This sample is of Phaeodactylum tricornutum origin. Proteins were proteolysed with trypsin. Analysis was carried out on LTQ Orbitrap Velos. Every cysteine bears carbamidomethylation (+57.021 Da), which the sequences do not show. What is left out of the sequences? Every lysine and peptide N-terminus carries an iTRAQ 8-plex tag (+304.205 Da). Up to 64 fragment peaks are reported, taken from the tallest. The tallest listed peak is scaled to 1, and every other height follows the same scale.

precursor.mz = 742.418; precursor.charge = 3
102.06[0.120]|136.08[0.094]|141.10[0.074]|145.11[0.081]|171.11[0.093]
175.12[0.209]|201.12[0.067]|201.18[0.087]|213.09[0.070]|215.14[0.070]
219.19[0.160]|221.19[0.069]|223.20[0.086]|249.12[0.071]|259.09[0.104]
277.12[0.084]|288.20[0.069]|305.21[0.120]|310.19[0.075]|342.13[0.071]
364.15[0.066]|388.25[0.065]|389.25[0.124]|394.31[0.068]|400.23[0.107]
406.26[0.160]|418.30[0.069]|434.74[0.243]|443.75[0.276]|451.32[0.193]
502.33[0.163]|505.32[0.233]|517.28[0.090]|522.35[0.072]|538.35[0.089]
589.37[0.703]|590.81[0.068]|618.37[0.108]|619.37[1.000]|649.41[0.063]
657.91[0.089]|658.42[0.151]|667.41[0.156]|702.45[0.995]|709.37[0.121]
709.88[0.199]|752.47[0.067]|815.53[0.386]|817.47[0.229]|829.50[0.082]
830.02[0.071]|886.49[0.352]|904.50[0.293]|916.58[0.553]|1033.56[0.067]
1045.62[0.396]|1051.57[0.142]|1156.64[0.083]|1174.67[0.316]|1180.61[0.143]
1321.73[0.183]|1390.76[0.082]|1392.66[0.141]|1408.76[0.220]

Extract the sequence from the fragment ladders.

A precursor at m/z 742.418 with charge 3+ means a neutral mass of 2224.232 Da.

Beginning at water plus a proton (19.018), read the y ions from the C-terminus:
y1 175.12: +156.10 = R
y2 288.20: +113.08 = L/I
y3 389.25: +101.05 = T
y4 502.33: +113.08 = L/I
y5 589.37: +87.04 = S
y6 702.45: +113.08 = L/I
y7 815.53: +113.08 = L/I
y8 916.58: +101.05 = T
y9 1045.62: +129.04 = E
y10 1174.67: +129.05 = E
y11 1321.73: +147.06 = F
y12 1408.76: +87.03 = S
Remaining mass between the last y ion and MH+: 816.48 = a stretch that the mass alone does not identify

Beginning at a proton (1.007), read the b ions from the N-terminus:
b1 406.26: +405.25 = T with the terminal +304.21
b2 505.32: +99.06 = V
b3 619.37: +114.05 = N
b5 817.47: +198.10 = a gap that could be P + T
b6 904.50: +87.03 = S
b7 1051.57: +147.07 = F
b8 1180.61: +129.04 = E

These singly charged ions give only part of the sequence: TVN(198.10 Da)SFEETLLSLTLR. L stands for leucine or isoleucine, which have the same mass.

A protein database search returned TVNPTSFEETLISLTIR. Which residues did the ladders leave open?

198.10 = PT (calculated 198.100)
Total: 2224.226 Da calculated, 2224.232 Da from the precursor.

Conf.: almost certain
What each peak is:
  619.37 b3+
  702.45 y6+
  589.37 y5+
  916.58 y8+
  1045.62 y9+
  815.53 y7+
  886.49 b6-H2O+
  1174.67 y10+
  904.50 b6+
  505.32 b2+
  817.47 b5+
  1408.76 y12+
  175.12 y1+
  1321.73 y11+
  502.33 y4+
  406.26 b1+
  1180.61 b8+
  1051.57 b7+
  389.25 y3+
  305.21 whole tag
  102.06 immonium E
  259.09 internal-EE
  277.12 internal-FE
  1156.64 y10-H2O+
  1390.76 y12-H2O+
  249.12 internal-FE-CO
  215.14 internal-TL
  288.20 y2+
  1033.56 b7-H2O+
  201.12 internal-IS